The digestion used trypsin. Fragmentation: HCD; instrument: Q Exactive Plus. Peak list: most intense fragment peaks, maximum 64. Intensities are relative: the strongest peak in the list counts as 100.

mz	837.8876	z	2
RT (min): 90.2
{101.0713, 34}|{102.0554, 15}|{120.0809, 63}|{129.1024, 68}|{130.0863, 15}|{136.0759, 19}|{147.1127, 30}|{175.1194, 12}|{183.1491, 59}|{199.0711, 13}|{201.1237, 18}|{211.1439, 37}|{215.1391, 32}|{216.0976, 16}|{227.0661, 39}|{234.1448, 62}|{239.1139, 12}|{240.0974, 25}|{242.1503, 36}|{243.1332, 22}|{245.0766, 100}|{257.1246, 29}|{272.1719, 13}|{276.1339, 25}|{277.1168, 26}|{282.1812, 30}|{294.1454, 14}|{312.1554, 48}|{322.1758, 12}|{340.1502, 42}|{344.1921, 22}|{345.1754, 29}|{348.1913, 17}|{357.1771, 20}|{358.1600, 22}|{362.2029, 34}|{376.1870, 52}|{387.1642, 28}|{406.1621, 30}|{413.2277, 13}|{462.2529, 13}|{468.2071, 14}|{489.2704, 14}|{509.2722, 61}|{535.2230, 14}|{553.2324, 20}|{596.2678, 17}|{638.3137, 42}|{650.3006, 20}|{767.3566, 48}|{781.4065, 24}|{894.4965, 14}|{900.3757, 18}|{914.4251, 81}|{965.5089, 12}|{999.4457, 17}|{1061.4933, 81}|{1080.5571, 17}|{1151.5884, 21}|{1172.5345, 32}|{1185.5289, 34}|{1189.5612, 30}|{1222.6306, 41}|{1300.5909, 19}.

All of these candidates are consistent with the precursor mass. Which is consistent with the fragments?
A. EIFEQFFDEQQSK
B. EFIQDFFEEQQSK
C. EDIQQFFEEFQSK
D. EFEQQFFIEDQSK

It is C, EDIQQFFEEFQSK. How many b and y ions match? 5 for A, 5 for B, 11 for C and 5 for D.

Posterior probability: 0.99
Fragment assignments: 147.1127 (y1), 234.1448 (y2), 362.2029 (y3), 509.2722 (y4), 638.3137 (y5), 767.3566 (y6), 914.4251 (y7), 1061.4933 (y8), 1189.5612 (y9), 245.0766 (b2), 358.1600 (b3), 129.1024 (y1-18), 130.0863 (y1-17), 344.1921 (y3-18), 345.1754 (y3-17), 1172.5345 (y9-17), 1300.5909 (y10-17), 650.3006 (y10-18^2+), 227.0661 (b2-18), 340.1502 (b3-18), 468.2071 (b4-18), 596.2678 (b5-18), 102.0554 (a1), 216.0976 (internal QS), 242.1503 (internal IQ), 257.1246 (internal QQ), 276.1339 (internal QF), 277.1168 (internal FE), 357.1771 (internal DIQ), 406.1621 (internal FEE), 553.2324 (internal FFEE), 101.0713 (Q immonium), 120.0809 (F immonium)
Apparently also in the isolation window: ELPLAADALTFAEVSK (2+), giving 243.1332 (b2), 462.2529 (y4), 781.4065 (b8), 894.4965 (b9), 1080.5571 (y10), 1151.5884 (y11), 1222.6306 (y12)